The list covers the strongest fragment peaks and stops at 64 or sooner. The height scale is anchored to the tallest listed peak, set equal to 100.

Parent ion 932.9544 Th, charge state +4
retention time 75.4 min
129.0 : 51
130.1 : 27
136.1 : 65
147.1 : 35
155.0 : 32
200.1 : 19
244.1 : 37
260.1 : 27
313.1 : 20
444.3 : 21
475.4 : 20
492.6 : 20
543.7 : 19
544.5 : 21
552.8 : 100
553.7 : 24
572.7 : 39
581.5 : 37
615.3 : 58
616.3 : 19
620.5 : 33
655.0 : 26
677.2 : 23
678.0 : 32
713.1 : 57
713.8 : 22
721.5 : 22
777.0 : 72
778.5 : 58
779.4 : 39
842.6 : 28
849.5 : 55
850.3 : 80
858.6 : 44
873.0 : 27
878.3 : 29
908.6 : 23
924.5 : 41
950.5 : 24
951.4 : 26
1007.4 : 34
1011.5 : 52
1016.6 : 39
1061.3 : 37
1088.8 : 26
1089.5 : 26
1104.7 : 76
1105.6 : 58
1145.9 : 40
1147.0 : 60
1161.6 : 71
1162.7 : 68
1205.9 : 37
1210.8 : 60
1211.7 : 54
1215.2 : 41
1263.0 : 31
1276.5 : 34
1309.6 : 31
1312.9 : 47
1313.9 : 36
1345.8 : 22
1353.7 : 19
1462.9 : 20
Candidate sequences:
#1 KAPSRLNSEEQLAQYMSDAGNEFGPGTAYGNALIK picked at isotope +1 - 0.35
#2 KAPSRLNSEEQLAQ[Deamidated]YMSDAGNEFGPGTAYGNALIK - 0.35
#3 KAPSRLN[Deamidated]SEEQLAQYMSDAGNEFGPGTAYGNALIK - 0.05
Neutral mass: 3727.788 Da (M+1 peak)
Ion assignments for the leading candidate: 129.0 is y1-18, 136.1 is imm Y, 147.1 is y1, 200.1 is b2, 260.1 is y2, 444.3 is y4, 492.6 is b9(2+), 552.8 is y11(2+), 581.5 is y12(2+), 615.3 is y6, 616.3 is y6 13C, 655.0 is y13(2+), 677.2 is b12(2+), 713.1 is b13(2+), 777.0 is b14(2+), 778.5 is y7, 849.5 is y8, 858.6 is b15(2+), 950.5 is y9, 1007.4 is y10 or y20(2+), 1088.8 is y21(2+) or b20(2+), 1104.7 is y11, 1105.6 is y11 13C, 1145.9 is b21(2+), 1161.6 is y12, 1210.8 is b22(2+), 1312.9 is b24(2+), 1353.7 is b12

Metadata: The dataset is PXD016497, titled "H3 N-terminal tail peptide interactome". Sample organism: Xenopus laevis. Experimental condition: material: egg extract; extract: biotinylated H3.3 N-terminal tail peptide pull-down, streptavidin beads. Digestion enzyme: trypsin. These are HCD spectra acquired on Orbitrap Fusion. The fragment scans are low resolution (about ±0.5 m/z).